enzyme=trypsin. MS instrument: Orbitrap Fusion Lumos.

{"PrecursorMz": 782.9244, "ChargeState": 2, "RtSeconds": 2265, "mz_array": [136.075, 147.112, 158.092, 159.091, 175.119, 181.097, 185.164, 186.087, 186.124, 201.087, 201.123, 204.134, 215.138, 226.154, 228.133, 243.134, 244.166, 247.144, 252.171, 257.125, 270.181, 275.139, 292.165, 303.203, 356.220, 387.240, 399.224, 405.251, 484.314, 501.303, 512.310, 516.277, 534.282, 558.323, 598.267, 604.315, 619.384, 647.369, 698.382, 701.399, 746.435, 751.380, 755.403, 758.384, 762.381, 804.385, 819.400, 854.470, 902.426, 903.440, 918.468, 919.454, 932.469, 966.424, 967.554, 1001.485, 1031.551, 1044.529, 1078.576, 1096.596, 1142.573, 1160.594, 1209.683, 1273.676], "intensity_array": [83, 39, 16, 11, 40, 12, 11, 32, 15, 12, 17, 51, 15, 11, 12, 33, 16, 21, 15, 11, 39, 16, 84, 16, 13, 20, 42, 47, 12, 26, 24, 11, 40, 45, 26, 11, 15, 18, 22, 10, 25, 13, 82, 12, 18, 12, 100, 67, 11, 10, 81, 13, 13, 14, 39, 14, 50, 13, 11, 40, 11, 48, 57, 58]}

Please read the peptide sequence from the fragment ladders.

A neutral mass of 1563.834 Da follows from the precursor at m/z 782.9244 with charge 2+.

Stepping through the y ions from the C-terminus, beginning from water plus a proton (19.018):
y1 147.112: +128.094 = K
y2 204.134: +57.022 = G
y3 303.203: +99.069 = V
y5 501.303: +198.100 = a gap, perhaps P + T
y6 558.323: +57.020 = G
y8 762.381: +204.058 = a gap, perhaps C + T, or G + M(+15.99)
y9 819.400: +57.019 = G
y10 918.468: +99.068 = V
y11 1031.551: +113.083 = L/I
y12 1160.594: +129.043 = E
y13 1273.676: +113.082 = L/I
Step from the last y ion to MH+: 291.17 = a gap, perhaps K + Y

Reading the b ions from the N-terminus, with a proton (1.007) as the start:
b2 292.165: +291.158 = a gap, perhaps K + Y
b3 405.251: +113.086 = L/I
b4 534.282: +129.031 = E
b5 647.369: +113.087 = L/I
b6 746.435: +99.066 = V

Combined: {291.158}LELVG{204.058}G{198.100}VGK. These steps give only the mass of each gap. I and L are not distinguished.

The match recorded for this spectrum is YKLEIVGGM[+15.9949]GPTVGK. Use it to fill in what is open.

291.158: YK, 291.158 by calculation
204.058: GM[+15.9949], 204.057 by calculation
198.100: PT, 198.100 by calculation
Calculated mass 1563.833 Da; observed 1563.834 Da.

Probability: 99%
Ion assignments:
- imm(Y), 136.08
- y1, 147.11
- y2-H2O, 186.12
- internal TV, 201.12
- y2, 204.13
- internal LE-CO, 215.14
- internal LE, 243.13
- internal IVG, 270.18
- b2-NH3, 275.14
- b2, 292.17
- y3, 303.20
- internal LEI, 356.22
- b3-H2O, 387.24
- internal EIVG, 399.22
- b3, 405.25
- internal KLEI, 484.31
- y5, 501.30
- y11 2+, 516.28
- b4, 534.28
- y6, 558.32
- a5, 619.38
- b5, 647.37
- y8-CH4SO, 698.38
- y14 2+, 701.40
- b6, 746.44
- y9-CH4SO, 755.40
- y8, 762.38
- y9, 819.40
- y10-CH4SO, 854.47
- y10, 918.47
- y11-CH4SO, 967.55
- y11, 1031.55
- y12-CH4SO, 1096.60
- y12-H2O, 1142.57
- y12, 1160.59
- y13-CH4SO, 1209.68
- y13, 1273.68